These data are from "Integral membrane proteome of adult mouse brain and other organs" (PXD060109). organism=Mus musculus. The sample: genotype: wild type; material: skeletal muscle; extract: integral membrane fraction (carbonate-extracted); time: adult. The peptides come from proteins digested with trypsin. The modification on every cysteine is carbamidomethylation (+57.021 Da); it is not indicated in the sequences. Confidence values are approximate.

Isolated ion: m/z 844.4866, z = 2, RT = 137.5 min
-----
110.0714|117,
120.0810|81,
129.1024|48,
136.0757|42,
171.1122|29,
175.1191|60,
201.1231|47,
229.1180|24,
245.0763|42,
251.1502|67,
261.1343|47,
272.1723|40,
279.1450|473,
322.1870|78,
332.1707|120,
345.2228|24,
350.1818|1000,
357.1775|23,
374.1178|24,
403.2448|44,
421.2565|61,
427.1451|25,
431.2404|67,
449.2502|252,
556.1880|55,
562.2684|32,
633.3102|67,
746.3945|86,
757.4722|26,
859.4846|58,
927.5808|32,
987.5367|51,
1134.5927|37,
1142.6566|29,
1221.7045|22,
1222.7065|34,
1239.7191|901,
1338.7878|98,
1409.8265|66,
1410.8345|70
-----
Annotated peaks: 175.12 y1 +R, 345.22 y3 +GL, 757.47 y6 +WLL, 927.58 y8 +GL, 1142.66 y10 +SQ, 1239.72 y11 +P, 1338.79 y12 +V, 1409.83 y13 +A, 279.15 b2 +[Formyl]-LH, 350.18 b3 +A, 449.25 b4 +V, 1221.70 y11-18, 261.13 b2-18, 332.17 b3-18, 431.24 b4-18, 251.15 a2, 322.19 a3, 421.26 a4, 171.11 internal-AV, 110.07 immonium H, 1410.83 y13 M+1
Top candidate: [Formyl]-LHAVPSQGLWLLGLR [high, 85%] or other [very low, 15%]
Modified residues: formylation on the N-terminus | Theoretical neutral mass: 1686.9570 Da | Mass error: +1.0 ppm | Matched intensity: 81% | Bonds covered: 8 of 14 | Observed mass: 1686.959 Da | Order not shown by the fragments: L1-H2, S6-Q7, G8-L9, W10-L12, G13-L14